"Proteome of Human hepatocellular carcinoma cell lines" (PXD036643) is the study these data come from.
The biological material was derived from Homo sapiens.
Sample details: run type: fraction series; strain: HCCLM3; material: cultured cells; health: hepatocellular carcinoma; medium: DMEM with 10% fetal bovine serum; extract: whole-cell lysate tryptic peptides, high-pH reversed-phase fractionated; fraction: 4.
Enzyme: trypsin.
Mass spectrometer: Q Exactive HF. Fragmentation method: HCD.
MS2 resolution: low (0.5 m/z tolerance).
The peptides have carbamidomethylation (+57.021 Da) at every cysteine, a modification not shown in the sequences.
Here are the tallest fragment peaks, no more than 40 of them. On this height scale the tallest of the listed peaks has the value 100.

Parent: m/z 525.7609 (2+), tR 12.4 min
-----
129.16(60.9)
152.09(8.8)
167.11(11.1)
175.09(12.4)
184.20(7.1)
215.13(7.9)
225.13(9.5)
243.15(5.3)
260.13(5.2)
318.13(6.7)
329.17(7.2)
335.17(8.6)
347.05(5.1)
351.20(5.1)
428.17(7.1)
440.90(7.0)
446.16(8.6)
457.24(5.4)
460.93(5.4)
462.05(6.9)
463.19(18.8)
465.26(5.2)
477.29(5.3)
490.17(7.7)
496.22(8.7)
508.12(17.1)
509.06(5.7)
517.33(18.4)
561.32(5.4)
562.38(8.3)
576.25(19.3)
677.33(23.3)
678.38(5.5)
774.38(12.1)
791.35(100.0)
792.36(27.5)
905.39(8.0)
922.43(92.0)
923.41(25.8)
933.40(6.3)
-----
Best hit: KMNTIQCR
Assignment confidence: very strong
Modifications: only the fixed ones; Chemical formula: C41H75N15O13S2; Error: -3.6 ppm; Share of listed intensity explained: 62%; Backbone bonds with an ion: 7 of 7; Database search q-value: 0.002; From protein: HEAT repeat-containing protein 3 (HEATR3, Q7Z4Q2); Protein positions: 458-465; Species: Homo sapiens; Observed mass: 1049.507 Da
Fragment assignments:
-----
129.16(60.9) [?]
152.09(8.8) [?]
167.11(11.1) [?]
175.09(12.4) [y1]
184.20(7.1) [?]
215.13(7.9) [?]
225.13(9.5) [?]
243.15(5.3) [b2-NH3]
260.13(5.2) [b2]
318.13(6.7) [y2-NH3]
329.17(7.2) [?]
335.17(8.6) [y2]
347.05(5.1) [?]
351.20(5.1) [?]
428.17(7.1) [?]
440.90(7.0) [?]
446.16(8.6) [y3-NH3]
457.24(5.4) [b4-H2O]
460.93(5.4) [?]
462.05(6.9) [?]
463.19(18.8) [y3]
465.26(5.2) [?]
477.29(5.3) [?]
490.17(7.7) [?]
496.22(8.7) [?]
508.12(17.1) [?]
509.06(5.7) [?]
517.33(18.4) [?]
561.32(5.4) [?]
562.38(8.3) [?]
576.25(19.3) [y4]
677.33(23.3) [y5]
678.38(5.5) [y5 M+1]
774.38(12.1) [y6-NH3]
791.35(100.0) [y6]
792.36(27.5) [y6 M+1]
905.39(8.0) [y7-NH3]
922.43(92.0) [y7]
923.41(25.8) [y7 M+1]
933.40(6.3) [?]
-----